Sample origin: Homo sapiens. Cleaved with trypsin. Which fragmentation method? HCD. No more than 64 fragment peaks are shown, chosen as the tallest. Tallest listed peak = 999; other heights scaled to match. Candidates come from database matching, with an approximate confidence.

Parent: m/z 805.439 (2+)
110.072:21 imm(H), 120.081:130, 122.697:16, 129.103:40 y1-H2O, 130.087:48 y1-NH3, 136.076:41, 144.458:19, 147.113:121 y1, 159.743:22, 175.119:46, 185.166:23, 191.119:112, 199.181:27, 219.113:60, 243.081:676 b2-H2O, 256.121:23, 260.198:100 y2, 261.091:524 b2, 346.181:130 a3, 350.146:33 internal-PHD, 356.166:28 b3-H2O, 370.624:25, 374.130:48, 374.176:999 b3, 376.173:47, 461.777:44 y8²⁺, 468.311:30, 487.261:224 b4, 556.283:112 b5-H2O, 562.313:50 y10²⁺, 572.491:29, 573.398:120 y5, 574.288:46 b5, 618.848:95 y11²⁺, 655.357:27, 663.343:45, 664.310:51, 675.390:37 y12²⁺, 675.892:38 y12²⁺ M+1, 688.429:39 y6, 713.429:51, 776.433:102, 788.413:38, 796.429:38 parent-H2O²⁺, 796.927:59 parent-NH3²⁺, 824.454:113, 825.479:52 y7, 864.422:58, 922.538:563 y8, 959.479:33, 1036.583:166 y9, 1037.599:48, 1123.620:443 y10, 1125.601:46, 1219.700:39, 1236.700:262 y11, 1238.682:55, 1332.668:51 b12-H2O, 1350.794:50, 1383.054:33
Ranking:
1. (ac)-SMLLSNPHDLSLLK | 99%
Mods: acetylation on the N-terminus | Chemical formula: C71H120N18O22S | Intensity explained: 78% | Backbone bonds with an ion: 10 of 13 | Source protein: Protein DDI1 homolog 1 (DDI1, Q8WTU0) | Position in protein: 148-161 | Taxon: Homo sapiens | Observed mass: 1608.863 Da